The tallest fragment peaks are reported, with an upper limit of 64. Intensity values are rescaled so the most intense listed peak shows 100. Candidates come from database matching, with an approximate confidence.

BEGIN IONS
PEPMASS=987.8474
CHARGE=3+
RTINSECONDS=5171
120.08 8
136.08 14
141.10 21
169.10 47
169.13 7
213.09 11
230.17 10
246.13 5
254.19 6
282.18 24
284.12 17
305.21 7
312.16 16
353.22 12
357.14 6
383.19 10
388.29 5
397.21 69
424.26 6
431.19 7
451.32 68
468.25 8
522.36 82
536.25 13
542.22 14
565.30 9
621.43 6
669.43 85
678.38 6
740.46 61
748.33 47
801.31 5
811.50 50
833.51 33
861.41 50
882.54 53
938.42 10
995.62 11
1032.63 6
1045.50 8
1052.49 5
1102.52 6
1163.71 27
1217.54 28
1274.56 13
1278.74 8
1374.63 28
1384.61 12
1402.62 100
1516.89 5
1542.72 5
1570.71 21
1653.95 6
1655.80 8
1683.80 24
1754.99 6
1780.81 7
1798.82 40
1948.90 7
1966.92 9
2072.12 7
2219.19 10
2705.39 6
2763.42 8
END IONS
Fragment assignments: y1 +K[+304.2071] at 451.32, y2 +A at 522.36, y3 +F at 669.43, y4 +A at 740.46, y5 +A at 811.50, y6 +A at 882.54, y7 +I at 995.62, y9 +PA at 1163.71, y10 +D at 1278.74, b4 at 536.25, b6 +PD at 748.33, b7 +L at 861.41, b9 +PS at 1045.50, b10 +G at 1102.52, b11 +D at 1217.54, b12 +G at 1274.56, b13 +Q at 1402.62, b15 +PA at 1570.71, b16 +L at 1683.80, b17 +D at 1798.82, b19 +PA at 1966.92, b13-H2O at 1384.61, b17-H2O at 1780.81, b19-H2O at 1948.90, a13 at 1374.63, a15 at 1542.72, a16 at 1655.80, int PA-CO at 141.10, int PA at 169.10, int PD at 213.09, int PAL at 282.18, int DPA at 284.12, int PAIA at 353.22, int PSGD at 357.14, int PALD at 397.21, int PAIAA at 424.26, int PSGDGQ at 542.22, int PALDPA at 565.30, Imm-F at 120.08, Imm-Y at 136.08, tag ion at 305.21
Proposed peptide: DYTRPDLPSGDGQPALDPAIAAAFAK[+304.2071] [0.99]
Modifications: a TMTpro tag on K26; Precursor mass error: -0.0 ppm; Matched intensity: 85%; Cleavages seen: 18 of 25; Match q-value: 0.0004; Protein: Polypyrimidine tract-binding protein 2 (Ptbp2, Q66H20); Protein positions: 271-296; Protein's organism: Rattus norvegicus; Neutral mass: 2960.520 Da; Residues whose order the peaks leave open: D1-R4, P5-D6, P8-S9, P14-A15, P18-A19

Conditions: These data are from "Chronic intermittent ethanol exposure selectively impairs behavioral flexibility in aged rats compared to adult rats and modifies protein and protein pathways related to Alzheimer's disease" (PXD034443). The specimen is from Rattus norvegicus. Experimental condition: material: hippocampus; time: young adult (8 weeks old at start); tmt mix: ethanol gavage and water gavage rats; fraction: 20. Peptides were produced with trypsin as the protease. Spectra were acquired on Q Exactive HF.